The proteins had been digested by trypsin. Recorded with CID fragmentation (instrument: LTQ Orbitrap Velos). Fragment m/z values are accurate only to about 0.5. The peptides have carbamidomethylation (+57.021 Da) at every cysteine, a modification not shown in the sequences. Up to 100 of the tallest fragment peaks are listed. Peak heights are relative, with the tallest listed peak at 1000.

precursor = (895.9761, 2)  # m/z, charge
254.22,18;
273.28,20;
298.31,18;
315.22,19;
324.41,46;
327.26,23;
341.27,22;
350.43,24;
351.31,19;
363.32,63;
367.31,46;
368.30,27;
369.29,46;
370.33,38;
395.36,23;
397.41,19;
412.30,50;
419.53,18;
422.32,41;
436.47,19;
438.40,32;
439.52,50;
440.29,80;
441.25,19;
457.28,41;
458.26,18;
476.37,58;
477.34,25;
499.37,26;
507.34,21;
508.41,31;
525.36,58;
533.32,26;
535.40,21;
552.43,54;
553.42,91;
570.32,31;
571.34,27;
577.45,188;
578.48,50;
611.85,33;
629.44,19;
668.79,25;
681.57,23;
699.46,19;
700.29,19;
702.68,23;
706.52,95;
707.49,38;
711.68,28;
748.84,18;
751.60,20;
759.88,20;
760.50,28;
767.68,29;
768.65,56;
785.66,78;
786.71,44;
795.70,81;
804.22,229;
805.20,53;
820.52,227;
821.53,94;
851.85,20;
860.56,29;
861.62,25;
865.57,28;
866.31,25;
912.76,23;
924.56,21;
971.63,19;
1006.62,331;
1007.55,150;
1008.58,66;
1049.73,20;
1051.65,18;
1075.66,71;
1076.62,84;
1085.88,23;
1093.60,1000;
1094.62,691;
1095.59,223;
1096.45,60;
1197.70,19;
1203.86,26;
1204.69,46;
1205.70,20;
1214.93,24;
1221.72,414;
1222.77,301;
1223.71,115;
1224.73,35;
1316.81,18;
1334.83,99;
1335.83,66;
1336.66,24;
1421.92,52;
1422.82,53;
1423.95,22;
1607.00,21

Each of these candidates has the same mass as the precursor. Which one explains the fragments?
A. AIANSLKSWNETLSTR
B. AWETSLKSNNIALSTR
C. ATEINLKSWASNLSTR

Choose A, AIANSLKSWNETLSTR.

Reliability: 99%
Peaks accounted for:
y3+ 363.32
y4+ 476.37
y5+ 577.45
y6+ 706.52
y7+ 820.52
y8+ 1006.62
y9+ 1093.60
y10+ 1221.72
y11+ 1334.83
y12+ 1421.92
y14+ 1607.00
y14++ 804.22
y15++ 860.56
b4+ 370.33
b5+ 457.28
b6+ 570.32
b8+ 785.66
b9+ 971.63
y9-H2O+ 1075.66
y9-NH3+ 1076.62
y10-NH3+ 1204.69
y11-H2O+ 1316.81
b5-NH3+ 440.29
b6-H2O+ 552.43
b6-NH3+ 553.42
b7-NH3+ 681.57
b11-NH3+ 1197.70
b5-NH3+ isotope 441.25
y4+ isotope 477.34
y5+ isotope 578.48
y6+ isotope 707.49
b8+ isotope 786.71
y7+ isotope 821.53
y8+ isotope 1007.55
y9+ isotope 1094.62
y10-NH3+ isotope 1205.70
y10+ isotope 1222.77
y11+ isotope 1335.83
y12+ isotope 1422.82